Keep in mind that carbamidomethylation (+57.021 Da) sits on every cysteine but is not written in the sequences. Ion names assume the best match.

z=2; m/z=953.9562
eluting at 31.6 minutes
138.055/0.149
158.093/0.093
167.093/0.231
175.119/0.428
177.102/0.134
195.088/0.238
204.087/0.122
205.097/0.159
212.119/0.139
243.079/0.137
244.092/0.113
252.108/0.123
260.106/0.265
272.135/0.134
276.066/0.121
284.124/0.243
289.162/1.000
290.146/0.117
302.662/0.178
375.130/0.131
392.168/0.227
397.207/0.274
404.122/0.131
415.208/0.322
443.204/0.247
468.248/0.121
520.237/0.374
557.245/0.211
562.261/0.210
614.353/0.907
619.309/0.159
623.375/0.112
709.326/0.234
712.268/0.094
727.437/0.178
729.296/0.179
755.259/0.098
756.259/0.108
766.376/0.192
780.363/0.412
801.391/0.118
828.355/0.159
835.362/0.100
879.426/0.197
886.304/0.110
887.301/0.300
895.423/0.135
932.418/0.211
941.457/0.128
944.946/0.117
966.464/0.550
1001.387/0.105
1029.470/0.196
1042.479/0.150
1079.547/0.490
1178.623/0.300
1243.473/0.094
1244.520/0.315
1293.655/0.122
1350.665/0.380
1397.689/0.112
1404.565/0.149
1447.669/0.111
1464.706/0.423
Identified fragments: y1 +R = 175.119, y2 +N = 289.162, y5 +SAD = 562.261, y6 +F = 709.326, y7 +A = 780.363, y8 +V = 879.426, y9 +S = 966.464, y10 +L = 1079.547, y11 +V = 1178.623, y12 +D = 1293.655, y13 +G = 1350.665, y14 +N = 1464.706, y15 2+ +H = 801.391, b4 = 443.204, b5 +N = 557.245, b7 +GD = 729.296, b8 +V = 828.355, b9 +L = 941.457, y1-NH3 = 158.093, y2-NH3 = 272.135, y14-NH3 = 1447.669, b7-NH3 = 712.268, a4 = 415.208, p-H2O 2+ = 944.946, internal GH-CO = 167.093, internal GH = 195.088, internal HN = 252.108
Likeliest peptide: FTGHNGDVLSVAFSADNR
Est. probability: 99%
Other possibilities: none
PTMs: none; Formula: C82H123N25O28; Error: +0.5 ppm; Matched intensity: 51%; Bonds covered: 13 of 17; Protein: Small ribosomal subunit protein RACK1 (EmuJ_001132500, A0A068YN68); Species: Echinococcus multilocularis; Neutral mass: 1905.898 Da; Order taken from the database: F1-G3, S14-D16

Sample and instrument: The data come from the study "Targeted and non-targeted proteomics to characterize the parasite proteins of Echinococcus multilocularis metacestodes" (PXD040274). The sample derives from Echinococcus multilocularis. Conditions of this sample: material: metacestode vesicle tissue; method: nanoLC C18, Q Exactive, data-dependent label-free. The protease used was trypsin. Fragmentation method: HCD.